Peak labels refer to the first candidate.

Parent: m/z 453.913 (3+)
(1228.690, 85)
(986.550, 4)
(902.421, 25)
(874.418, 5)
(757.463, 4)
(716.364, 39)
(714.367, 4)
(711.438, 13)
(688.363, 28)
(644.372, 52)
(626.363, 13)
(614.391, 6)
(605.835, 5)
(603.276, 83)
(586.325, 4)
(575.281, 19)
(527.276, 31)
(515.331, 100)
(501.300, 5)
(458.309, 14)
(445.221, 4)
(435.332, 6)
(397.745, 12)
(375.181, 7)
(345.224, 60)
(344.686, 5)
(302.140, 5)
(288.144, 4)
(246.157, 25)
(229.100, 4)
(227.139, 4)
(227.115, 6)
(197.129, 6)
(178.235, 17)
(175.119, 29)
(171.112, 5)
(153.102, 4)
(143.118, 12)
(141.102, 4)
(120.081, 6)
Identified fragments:
515.331 → y5
1228.690 → y11
603.276 → b5
345.224 → y3
644.372 → y6
716.364 → b6
175.119 → y1
688.363 → a6
902.421 → b8
246.157 → y2
575.281 → a5
458.309 → y4
626.363 → y6-H2O
143.118 → internal GL-CO
375.181 → b3
302.140 → b5++
171.112 → internal GL
605.835 → y11-H2O++
757.463 → y7
229.100 → internal PM
Best match: MSRPMLEGLVAR (secure)
Molecular formula: C57H102N18O16S2; Theoretical neutral mass: 1358.7163 Da; Explained intensity: 80%; Bond coverage: 9 of 11; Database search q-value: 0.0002; Order not shown by the fragments: S2-R3, P4-M5

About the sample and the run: Species in the dataset: Spodoptera frugiperda and Trichoplusia ni. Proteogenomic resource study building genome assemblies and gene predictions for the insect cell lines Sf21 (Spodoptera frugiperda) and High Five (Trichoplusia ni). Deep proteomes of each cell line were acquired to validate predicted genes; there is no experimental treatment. Sample details: strain: High Five; material: cells; extract: tryptic peptides, high pH reversed-phase prefractionated; method: MaxQuant Andromeda peak list, HCD FTMS. Digestion was done with trypsin. Fragment m/z values are singly charged equivalents where a charge could be assigned, and as recorded otherwise.